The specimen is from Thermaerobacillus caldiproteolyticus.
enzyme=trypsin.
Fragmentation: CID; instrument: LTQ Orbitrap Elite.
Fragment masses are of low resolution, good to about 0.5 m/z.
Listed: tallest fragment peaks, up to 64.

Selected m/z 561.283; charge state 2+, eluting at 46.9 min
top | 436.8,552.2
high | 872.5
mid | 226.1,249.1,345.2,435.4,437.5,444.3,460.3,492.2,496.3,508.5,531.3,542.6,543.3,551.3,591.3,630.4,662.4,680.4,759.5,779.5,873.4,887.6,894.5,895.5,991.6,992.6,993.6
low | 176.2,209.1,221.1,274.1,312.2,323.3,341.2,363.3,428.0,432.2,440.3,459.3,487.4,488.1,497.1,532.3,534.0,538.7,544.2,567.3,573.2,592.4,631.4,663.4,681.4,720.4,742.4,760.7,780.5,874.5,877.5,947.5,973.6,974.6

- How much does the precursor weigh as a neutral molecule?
  Taking the proton mass 1.00728 off the m/z and then multiplying by 2 gives 1120.551 Da.

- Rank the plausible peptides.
  FSQEVADAVR, very high

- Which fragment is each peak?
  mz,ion
552.2,prec-H2O++
531.3,y5
759.5,y7
630.4,y6
435.4,y8-H2O++
662.4,b6
444.3,y8++
460.3,y4
591.3,b5
492.2,b4
887.6,y8
532.3,y5 isotope
974.6,y9
742.4,y7-NH3
760.7,y7 isotope
947.5,b9
592.4,b5 isotope
663.4,b6 isotope
631.4,y6 isotope
573.2,b5-H2O
274.1,y2

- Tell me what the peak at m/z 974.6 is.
  m/z 974.6: y9, the last 9 residues (SQEVADAVR), charge 1+.